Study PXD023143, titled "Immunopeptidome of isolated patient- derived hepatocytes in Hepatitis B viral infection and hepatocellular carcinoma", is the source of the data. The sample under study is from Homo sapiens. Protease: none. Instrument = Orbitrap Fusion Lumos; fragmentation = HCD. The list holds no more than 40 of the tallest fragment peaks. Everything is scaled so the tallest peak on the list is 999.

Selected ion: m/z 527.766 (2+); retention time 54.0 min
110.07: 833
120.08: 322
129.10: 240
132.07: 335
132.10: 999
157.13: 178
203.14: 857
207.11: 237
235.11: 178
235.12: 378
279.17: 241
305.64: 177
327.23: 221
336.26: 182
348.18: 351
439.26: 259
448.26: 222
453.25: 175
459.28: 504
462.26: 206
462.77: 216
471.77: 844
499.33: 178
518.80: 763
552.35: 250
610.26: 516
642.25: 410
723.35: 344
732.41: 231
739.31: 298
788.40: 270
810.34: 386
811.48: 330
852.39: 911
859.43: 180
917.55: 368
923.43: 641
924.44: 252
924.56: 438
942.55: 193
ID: IPHM(ox)DIEAL
Estimated confidence: secure
Alternatives: -
Mods: oxidation on M4
Formula: C46H75N11O15S
Monoisotopic mass: 1053.5165 Da
Explained intensity: 40%
Source protein: Large ribosomal subunit protein uL1 (RPL10A, P62906)
Location: 82-90
Neutral mass: 1053.517 Da
Fragment ions:
- y1 +L, 132.10
- y2 +A, 203.14
- b5, 610.26
- b5²⁺, 305.64
- b6 +I, 723.35
- b7 +E, 852.39
- b8 +A, 923.43
- b7-CH4SO, 788.40
- b8-CH4SO, 859.43
- int PHM(ox)DIE, 739.31
- immonium H, 110.07